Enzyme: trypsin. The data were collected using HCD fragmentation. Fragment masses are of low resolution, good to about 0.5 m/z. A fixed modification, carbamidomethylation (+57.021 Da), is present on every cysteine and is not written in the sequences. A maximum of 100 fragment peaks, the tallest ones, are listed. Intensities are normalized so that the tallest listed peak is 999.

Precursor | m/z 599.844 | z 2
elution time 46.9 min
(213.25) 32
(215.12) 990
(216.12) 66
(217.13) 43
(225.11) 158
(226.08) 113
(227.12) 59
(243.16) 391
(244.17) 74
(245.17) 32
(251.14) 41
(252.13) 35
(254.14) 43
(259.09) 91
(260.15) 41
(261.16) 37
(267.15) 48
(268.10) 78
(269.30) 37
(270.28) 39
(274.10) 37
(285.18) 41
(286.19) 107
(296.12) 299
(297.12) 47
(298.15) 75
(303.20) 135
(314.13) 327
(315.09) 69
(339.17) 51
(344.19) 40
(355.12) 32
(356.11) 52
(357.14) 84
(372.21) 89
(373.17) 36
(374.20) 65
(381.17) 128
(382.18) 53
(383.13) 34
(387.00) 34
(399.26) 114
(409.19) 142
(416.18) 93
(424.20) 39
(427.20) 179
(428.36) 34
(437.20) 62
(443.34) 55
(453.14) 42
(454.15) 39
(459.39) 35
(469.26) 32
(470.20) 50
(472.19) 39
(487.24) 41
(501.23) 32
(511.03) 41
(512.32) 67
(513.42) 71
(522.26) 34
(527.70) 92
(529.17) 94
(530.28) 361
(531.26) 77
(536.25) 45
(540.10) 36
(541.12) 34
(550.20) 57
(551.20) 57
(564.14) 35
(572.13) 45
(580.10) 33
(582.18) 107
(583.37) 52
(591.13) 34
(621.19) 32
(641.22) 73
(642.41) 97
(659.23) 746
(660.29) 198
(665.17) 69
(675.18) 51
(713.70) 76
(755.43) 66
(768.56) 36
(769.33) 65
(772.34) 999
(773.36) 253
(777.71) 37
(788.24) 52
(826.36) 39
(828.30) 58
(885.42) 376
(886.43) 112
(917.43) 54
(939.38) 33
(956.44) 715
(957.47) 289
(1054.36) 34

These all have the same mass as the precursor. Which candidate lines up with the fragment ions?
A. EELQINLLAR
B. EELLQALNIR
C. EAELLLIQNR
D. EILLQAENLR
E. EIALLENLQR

EIALLENLQR, choice E.

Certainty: 0.99
Marked peaks:
y2	303.20
y3	416.18
y4	530.28
y5	659.23
y6	772.34
y7	885.42
y8	956.44
b2	243.16
b3	314.13
b4	427.20
b2-H2O	225.11
b3-H2O	296.12
b4-H2O	409.19
b5-H2O	522.26
a2	215.12
a3 or y2-NH3	286.19
a4 or y3-NH3	399.26
b4+i	428.36
y4+i	531.26
y5+i	660.29
y6+i	773.36
y7+i	886.43
y8+i	957.47